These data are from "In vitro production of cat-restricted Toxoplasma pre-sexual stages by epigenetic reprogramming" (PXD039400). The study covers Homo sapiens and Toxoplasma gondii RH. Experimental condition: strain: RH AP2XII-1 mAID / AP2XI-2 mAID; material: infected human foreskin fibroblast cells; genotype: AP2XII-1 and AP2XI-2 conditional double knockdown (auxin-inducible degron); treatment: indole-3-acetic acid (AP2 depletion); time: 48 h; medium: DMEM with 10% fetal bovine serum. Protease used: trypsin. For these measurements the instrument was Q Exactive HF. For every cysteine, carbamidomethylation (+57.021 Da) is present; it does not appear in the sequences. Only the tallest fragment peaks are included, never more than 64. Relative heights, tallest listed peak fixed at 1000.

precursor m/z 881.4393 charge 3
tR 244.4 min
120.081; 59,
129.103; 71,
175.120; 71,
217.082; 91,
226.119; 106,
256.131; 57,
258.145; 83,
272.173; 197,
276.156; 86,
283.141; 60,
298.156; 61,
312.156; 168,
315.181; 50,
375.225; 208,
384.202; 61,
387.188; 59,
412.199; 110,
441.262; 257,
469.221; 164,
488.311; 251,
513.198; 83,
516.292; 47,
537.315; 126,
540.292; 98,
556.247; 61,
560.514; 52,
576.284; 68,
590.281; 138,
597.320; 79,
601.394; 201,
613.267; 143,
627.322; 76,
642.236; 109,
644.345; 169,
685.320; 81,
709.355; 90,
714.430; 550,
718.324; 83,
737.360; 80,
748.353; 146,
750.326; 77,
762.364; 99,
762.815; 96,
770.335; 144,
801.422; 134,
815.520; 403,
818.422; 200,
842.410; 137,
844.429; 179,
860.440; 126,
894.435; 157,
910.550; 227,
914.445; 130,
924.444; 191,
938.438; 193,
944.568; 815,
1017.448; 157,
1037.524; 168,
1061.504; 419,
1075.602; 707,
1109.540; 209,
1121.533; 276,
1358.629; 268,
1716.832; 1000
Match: DTLGPGAWKPDDANEMETLLLVEK (confidence 0.90)
Modified residues: none
Calculated mass: 2641.2945 Da
Error: +0.6 ppm
Explained intensity: 44%
Cleavages seen: 10 of 23
Neutral mass: 2641.296 Da
Order not fixed by the main ion series: D1-T2, L3-G4, P5-K9, P10-E15, T18-L19, E23-K24
Matched peaks:
y15: 1716.832
y8: 944.568
y9: 1075.602
y7: 815.520
b11-NH3: 1121.533
y4: 488.311
y3: 375.225
y5: 601.394
b3-H2O: 312.156
PGAW internal: 412.199
PDDANE internal: 642.236
PGA internal: 226.119
PGAWK internal: 540.292
b2: 217.082
y2: 276.156
y2-H2O: 258.145
PDDAN internal: 513.198
y1-H2O: 129.103
GPGA internal: 283.141
b4: 387.188